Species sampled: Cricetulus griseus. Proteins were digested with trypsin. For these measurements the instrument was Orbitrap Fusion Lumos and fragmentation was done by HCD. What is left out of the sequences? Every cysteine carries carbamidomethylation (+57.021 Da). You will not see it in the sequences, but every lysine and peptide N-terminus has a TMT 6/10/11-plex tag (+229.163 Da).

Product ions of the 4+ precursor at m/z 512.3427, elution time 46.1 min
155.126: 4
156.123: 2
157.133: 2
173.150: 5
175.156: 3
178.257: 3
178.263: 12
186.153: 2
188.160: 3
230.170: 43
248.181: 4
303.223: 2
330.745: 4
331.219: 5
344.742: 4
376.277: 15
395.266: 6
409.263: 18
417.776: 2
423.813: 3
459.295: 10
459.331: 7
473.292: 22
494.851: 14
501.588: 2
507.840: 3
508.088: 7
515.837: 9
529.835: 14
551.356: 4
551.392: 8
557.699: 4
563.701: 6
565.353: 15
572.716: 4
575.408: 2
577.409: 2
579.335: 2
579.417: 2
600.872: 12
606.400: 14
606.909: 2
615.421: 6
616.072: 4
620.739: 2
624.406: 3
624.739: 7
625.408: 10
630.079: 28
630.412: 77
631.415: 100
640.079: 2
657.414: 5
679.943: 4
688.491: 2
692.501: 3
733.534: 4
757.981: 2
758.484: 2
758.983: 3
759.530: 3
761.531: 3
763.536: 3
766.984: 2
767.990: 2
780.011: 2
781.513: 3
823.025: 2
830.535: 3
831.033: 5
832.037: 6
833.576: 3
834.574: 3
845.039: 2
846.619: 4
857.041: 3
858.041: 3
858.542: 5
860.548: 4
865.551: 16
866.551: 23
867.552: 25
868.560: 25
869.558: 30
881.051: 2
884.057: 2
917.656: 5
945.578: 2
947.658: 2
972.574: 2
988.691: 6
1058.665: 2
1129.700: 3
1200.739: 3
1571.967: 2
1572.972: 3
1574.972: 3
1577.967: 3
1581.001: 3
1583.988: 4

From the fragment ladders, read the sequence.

Precursor: m/z 512.3427; charge: 4+; neutral mass: 2045.342 Da.

Reading from the C-terminal end, the y series starts at water plus a proton (19.018):
y1 376.277: +357.259 = K(+229.16)
y2 733.534: +357.257 = K(+229.16)
y3 846.619: +113.085 = L/I
y4 917.656: +71.037 = A
y5 988.691: +71.035 = A
Delta (MH+ - last y): 1057.66 = a gap (residues unknown)

Stepping through the b ions from the N-terminus, beginning from a proton (1.007):
b1 331.219: +330.212 = T with the terminal +229.16
b(n) 945.578: +614.359 = a gap (residues unknown)
b(n) 1058.665: +113.087 = L/I
b(n) 1129.700: +71.035 = A
b(n) 1200.739: +71.039 = A
(MH+ - H2O) less the final b ion: 827.60 = a gap (residues unknown)

So far the sequence reads T<gap 614.359>LAALKK, with masses in place of the unread parts. L = Leu or Ile.

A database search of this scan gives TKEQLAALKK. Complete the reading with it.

614.359: K[+229.1629]EQ, 614.359 by calculation
Whole peptide: calculated 2045.338 Da, measured 2045.342.

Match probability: 0.99
Ions assigned:
230.170	intact tag
473.292	b4^2
409.263	b3^2
565.353	b6^2
376.277	y1
494.851	y5^2
529.835	b5^2
600.872	b7^2
551.392	y6^2
508.088	p-NH3^4
459.331	y4^2
615.421	y7^2
988.691	y5
657.414	b8^2
917.656	y4
331.219	b1
679.943	y8^2
344.742	b2^2
572.716	y9^3
733.534	y2
557.699	b9^3
846.619	y3
1200.739	b7
1129.700	b6
507.840	p-H2O^4
423.813	y3^2
945.578	b4
303.223	a1
1058.665	b5
606.909	y7-NH3^2